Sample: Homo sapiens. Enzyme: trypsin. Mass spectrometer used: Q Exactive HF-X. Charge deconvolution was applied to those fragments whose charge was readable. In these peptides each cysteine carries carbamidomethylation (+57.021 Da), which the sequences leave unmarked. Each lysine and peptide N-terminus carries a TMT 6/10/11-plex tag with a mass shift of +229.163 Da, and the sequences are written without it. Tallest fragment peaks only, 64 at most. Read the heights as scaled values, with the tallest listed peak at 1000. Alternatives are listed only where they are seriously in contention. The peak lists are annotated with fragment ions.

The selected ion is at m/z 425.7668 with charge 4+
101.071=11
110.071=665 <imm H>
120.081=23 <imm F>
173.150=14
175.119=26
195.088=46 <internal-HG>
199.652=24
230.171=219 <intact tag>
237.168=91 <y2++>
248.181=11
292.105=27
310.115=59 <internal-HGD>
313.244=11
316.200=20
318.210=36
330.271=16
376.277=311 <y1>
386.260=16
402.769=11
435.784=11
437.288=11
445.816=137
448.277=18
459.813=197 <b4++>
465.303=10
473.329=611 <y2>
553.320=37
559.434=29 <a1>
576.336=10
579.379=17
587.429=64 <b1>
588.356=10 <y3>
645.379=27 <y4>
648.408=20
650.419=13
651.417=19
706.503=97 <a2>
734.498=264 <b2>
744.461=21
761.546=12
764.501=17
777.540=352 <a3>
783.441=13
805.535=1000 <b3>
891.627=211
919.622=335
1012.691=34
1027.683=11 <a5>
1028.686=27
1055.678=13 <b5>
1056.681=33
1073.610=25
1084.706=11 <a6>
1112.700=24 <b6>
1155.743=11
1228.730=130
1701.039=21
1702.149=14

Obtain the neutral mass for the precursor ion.
First m/z − 1.00728, then × 4: 1699.038 Da.

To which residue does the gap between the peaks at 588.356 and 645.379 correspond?
With a residue mass of 57.021, glycine (G) matches the gap of 57.023.

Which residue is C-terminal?
Lysine (K).

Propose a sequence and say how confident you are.
KFAIHGDPK - 99%

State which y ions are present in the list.
y1, y2, y3 and y4.